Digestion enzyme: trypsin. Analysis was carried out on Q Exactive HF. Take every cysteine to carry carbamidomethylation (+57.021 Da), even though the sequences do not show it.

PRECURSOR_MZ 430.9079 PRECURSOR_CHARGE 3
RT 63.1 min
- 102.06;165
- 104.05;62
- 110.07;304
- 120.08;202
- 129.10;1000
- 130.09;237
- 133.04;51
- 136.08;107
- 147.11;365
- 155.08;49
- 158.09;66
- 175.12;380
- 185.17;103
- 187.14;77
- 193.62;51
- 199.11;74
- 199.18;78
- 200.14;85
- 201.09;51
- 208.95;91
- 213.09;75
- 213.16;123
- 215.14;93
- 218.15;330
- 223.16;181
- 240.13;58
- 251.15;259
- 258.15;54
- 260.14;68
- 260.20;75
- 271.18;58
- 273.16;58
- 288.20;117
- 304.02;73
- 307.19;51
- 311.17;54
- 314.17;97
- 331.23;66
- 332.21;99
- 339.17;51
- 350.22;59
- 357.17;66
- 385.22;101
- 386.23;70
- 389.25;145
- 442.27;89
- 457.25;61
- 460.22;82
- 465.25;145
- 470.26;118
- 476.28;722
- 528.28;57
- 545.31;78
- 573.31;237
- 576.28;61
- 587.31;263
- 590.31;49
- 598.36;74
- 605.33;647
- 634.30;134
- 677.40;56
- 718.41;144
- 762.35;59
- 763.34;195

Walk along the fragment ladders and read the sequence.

Converting the precursor at m/z 430.9079 (3+) to neutral mass gives 1289.702 Da.

y ladder, read from the C-terminal end, beginning with water plus a proton (19.018):
y1 175.12: +156.10 = R
y2 288.20: +113.08 = L/I
y3 389.25: +101.05 = T
y4 476.28: +87.03 = S
y5 605.33: +129.05 = E
y6 718.41: +113.08 = L/I
How far from the last y ion to MH+? 572.30 = a gap, not read here

From the N-terminus, the b series, with one proton (1.007) as its origin:
b2 260.14: +259.13 = possibly K + M (order not shown)
b4 460.22: +200.08 = possibly A + E (order not shown)
b5 573.31: +113.09 = L/I

What the steps support is <259.13><200.08>LLESTLR; they leave the rest open. L stands for leucine or isoleucine, which have the same mass.

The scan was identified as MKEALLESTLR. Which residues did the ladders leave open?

The gap of 259.13 is MK, calculated 259.135.
The gap of 200.08 is EA, calculated 200.080.
Peptide mass: 1289.701 Da (calculated).

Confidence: firm
Fragment ions: immonium E 102.06, immonium M 104.05, y1-NH3 158.09, y1 175.12, b2 260.14, y2-NH3 271.18, y2 288.20, internal EAL 314.17, y3 389.25, internal KEAL 442.27, b4 460.22, y4 476.28, a5 545.31, b5 573.31, y5-H2O 587.31, y5 605.33, y6 718.41